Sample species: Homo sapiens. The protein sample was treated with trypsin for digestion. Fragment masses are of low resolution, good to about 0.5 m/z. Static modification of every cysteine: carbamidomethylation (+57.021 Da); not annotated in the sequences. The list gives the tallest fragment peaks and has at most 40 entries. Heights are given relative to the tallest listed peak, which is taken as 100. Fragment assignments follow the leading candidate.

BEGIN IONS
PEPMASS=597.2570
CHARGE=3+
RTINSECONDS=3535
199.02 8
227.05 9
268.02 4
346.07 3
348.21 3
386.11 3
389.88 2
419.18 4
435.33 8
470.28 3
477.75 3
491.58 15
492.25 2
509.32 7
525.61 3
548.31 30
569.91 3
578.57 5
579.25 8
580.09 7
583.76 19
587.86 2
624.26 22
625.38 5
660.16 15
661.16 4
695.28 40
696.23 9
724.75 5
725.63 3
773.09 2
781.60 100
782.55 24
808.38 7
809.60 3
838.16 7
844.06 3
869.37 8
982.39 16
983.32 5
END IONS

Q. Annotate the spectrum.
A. 695.28 y6; 548.31 b9++; 624.26 y5; 583.76 b10++; 982.39 b8; 491.58 b8++; 696.23 y6 iso1; 869.37 b7; 435.33 b7++; 509.32 y4; 983.32 b8 iso1; 625.38 y5 iso1; 346.07 y3

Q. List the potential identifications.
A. M[Oxidation]VEDACM[Oxidation]LLADYNGR
Confidence: very strong, 99%